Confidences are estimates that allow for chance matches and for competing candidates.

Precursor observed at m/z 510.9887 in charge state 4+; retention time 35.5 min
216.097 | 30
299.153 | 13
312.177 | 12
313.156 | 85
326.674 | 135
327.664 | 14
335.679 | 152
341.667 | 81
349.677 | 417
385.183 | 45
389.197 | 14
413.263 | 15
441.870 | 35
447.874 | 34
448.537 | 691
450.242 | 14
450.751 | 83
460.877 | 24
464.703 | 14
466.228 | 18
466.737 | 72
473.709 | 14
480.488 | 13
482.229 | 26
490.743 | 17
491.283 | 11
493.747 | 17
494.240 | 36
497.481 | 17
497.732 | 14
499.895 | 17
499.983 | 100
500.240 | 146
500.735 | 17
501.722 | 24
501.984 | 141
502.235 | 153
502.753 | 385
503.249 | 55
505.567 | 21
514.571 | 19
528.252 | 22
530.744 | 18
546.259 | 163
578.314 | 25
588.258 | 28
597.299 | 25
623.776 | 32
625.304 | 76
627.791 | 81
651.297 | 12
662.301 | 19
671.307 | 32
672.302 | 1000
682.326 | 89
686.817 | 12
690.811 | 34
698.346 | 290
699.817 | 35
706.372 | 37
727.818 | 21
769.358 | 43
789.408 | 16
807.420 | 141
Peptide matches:
* RDLDPTPADQYSGPSEHR: secure
Formula: C85H129N27O32
Calculated monoisotopic mass: 2039.9297 Da
Precursor error: -2.0 ppm
Matched intensity: 60%
Backbone bonds with an ion: 11 of 17
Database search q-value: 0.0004
Source protein: Protein Shroom2 (Shroom2, A2ALU4)
Taxon: Mus musculus
Fragment assignments:
m/z 312.177: y2 +HR
m/z 528.252: y4 +SE
m/z 625.304: y5 +P
m/z 313.156: y5^2
m/z 682.326: y6 +G
m/z 341.667: y6^2
m/z 769.358: y7 +S
m/z 385.183: y7^2
m/z 530.744: y9^2 +QY
m/z 588.258: y10^2 +D
m/z 623.776: y11^2 +A
m/z 672.302: y12^2 +P
m/z 448.537: y12^3
m/z 514.571: y14^3 +PT
m/z 597.299: b5
m/z 299.153: b5^2
m/z 698.346: b6 +T
m/z 349.677: b6^2
m/z 389.197: b7-18^2
m/z 546.259: b10-18^2
m/z 627.791: b11-18^2
m/z 671.307: b12-18^2
m/z 699.817: b13-18^2

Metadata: Source organism: Mus musculus. Recorded for this sample: strain: mouse embryonic stem cells; material: nuclear extract; treatment: DSSO cross-linking; extract: anti-ARID1A immunoprecipitation, high-pH reversed-phase fractionated. Digested with trypsin. Run on Orbitrap Fusion Lumos, fragmented with CID.